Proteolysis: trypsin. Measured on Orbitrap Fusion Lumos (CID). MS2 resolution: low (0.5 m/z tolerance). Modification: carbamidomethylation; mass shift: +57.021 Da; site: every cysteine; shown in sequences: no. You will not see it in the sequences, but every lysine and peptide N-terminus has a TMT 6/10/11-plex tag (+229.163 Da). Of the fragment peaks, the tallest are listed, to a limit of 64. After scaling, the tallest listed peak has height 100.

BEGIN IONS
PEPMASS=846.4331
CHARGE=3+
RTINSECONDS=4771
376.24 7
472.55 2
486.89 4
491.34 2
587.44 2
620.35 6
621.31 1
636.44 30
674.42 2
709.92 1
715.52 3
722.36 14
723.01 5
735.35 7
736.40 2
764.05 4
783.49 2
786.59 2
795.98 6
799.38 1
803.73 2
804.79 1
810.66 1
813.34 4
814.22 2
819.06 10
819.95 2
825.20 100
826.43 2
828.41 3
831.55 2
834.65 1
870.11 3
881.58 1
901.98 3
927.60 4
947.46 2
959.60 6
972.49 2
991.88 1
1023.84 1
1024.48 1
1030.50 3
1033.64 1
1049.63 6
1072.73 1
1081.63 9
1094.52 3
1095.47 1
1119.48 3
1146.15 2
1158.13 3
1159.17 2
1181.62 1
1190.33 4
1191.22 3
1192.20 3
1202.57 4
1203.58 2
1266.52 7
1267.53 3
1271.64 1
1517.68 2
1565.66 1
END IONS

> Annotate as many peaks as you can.
y1 +K (376.24); y3 +ED (620.35); y4 +D (735.35); y7 +M[Oxidation]VI (1094.52); y9 +GD (1266.52); y12 +PSD (1565.66); b1 +K (587.44); b2 +Q (715.52); b4++ +PC (486.89); b7++ +PSD (636.44); b9++ +GD (722.36); b10++ +M[Oxidation] (795.98); b12++ +VI (901.98); b13++ +D (959.60); b15++ +ED (1081.63); y3 M+1 (621.31); y4 M+1 (736.40); y7 M+1 (1095.47); y9 M+1 (1267.53)

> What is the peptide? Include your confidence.
KQPCPSDGDM[Oxidation]VIDEDK - 0.99